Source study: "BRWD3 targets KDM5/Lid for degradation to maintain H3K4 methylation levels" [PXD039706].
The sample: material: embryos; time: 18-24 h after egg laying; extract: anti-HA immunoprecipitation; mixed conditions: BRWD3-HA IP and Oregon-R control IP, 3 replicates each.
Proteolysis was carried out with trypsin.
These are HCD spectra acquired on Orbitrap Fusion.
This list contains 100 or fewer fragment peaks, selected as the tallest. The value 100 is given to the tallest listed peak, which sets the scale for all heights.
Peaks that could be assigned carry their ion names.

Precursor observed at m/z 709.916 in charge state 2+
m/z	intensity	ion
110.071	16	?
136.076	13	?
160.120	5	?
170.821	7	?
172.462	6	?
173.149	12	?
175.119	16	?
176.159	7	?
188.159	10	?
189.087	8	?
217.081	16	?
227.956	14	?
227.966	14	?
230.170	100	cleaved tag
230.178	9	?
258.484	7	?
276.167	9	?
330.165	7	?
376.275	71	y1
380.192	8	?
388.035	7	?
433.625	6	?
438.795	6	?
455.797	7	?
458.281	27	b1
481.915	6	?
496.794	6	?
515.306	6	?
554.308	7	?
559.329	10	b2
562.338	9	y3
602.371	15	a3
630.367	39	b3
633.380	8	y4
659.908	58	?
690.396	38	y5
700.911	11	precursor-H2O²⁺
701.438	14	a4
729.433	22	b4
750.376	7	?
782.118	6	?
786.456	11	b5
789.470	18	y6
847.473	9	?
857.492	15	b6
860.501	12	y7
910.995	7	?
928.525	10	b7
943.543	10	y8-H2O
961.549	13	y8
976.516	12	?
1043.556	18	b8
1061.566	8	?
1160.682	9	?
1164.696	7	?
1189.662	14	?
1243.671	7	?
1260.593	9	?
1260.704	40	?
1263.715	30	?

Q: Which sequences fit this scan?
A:
1. [+229.1629]-K[+100.0160]TAVGAADK[+229.1629] | high

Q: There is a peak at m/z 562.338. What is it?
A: Peak at m/z 562.338, assigned y3: the last 3 residues (ADK), charge 1+.

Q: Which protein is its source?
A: Histone H1 (His1, P02255), residues 156 to 164; the same sequence is also encoded elsewhere (other genes: 5).